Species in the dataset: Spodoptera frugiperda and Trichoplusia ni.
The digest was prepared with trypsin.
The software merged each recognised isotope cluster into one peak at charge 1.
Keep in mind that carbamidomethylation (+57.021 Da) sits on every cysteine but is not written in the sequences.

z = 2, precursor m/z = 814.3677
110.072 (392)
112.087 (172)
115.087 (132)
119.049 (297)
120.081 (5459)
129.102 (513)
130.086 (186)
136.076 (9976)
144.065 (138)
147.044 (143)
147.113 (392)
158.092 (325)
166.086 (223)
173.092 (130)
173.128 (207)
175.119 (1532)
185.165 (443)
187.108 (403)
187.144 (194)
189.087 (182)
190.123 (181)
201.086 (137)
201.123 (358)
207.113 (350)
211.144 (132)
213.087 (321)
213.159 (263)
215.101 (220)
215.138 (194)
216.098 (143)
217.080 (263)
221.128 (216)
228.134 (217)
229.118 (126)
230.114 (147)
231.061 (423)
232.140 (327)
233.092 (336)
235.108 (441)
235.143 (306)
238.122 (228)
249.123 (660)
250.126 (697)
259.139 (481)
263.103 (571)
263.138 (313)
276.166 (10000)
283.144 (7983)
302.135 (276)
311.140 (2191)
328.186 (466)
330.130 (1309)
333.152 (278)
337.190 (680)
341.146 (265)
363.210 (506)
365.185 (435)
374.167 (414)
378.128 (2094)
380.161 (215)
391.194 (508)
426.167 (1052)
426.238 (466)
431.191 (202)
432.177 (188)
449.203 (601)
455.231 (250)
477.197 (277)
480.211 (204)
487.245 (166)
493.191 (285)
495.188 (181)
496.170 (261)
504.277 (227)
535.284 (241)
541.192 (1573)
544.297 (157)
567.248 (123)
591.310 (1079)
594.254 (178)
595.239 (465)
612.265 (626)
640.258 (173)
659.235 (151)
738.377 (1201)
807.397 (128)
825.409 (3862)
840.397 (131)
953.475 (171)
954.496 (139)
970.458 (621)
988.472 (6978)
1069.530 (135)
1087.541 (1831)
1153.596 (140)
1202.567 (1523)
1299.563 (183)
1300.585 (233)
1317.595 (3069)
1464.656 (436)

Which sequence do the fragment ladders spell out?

Precursor neutral mass is 1626.721 Da (m/z 814.3677, charge state 2+).

We read the y series from the C-terminus, starting from water plus a proton (19.018):
y1 175.119: +156.101 = R
y2 276.166: +101.047 = T
y3 391.194: +115.028 = D
y4 504.277: +113.083 = L/I
y5 591.310: +87.033 = S
y6 738.377: +147.067 = F
y7 825.409: +87.032 = S
y8 988.472: +163.063 = Y
y9 1087.541: +99.069 = V
y10 1202.567: +115.026 = D
y11 1317.595: +115.028 = D
y12 1464.656: +147.061 = F
From the last y ion to the whole peptide (MH+): 163.07 = Y

Here is the b series, read from the N-terminus and starting from a proton (1.007):
b2 311.140: +310.133 = possibly F + Y
b3 426.167: +115.027 = D
b4 541.192: +115.025 = D
b5 640.258: +99.066 = V

The peptide that matches is YFDDVYSFSLDTR, with a calculated mass of 1626.720 Da. The masses do not tell L from I, so that choice is not read from the ladders.

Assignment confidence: almost certain, 99%
Annotated peaks: 276.166 y2, 136.076 imm Y, 283.144 a2, 988.472 y8, 120.081 imm F, 825.409 y7, 1317.595 y11, 311.140 b2, 378.128 int FDD, 1087.541 y9, 541.192 b4, 175.119 y1, 1202.567 y10, 330.130 int DDV, 738.377 y6, 591.310 y5, 426.167 b3, 612.265 a5, 970.458 y8-H2O, 263.103 int FD, 391.194 y3, 259.139 y2-NH3, 235.108 int SF, 1464.656 y12, 231.061 int DD, 374.167 y3-NH3, 187.108 int DV-CO, 201.123 int SL, 207.113 int SF-CO, 158.092 y1-NH3, 263.138 int VY, 235.143 int VY-CO, 493.191 int DDVY, 477.197 int FDDV, 217.080 int DT, 504.277 y4, 215.101 int DV, 173.128 int SL-CO, 189.087 int DT-CO, 640.258 b5, 112.087 imm R-NH3, 1069.530 y9-H2O, 807.397 y7-H2O, 229.118 int LD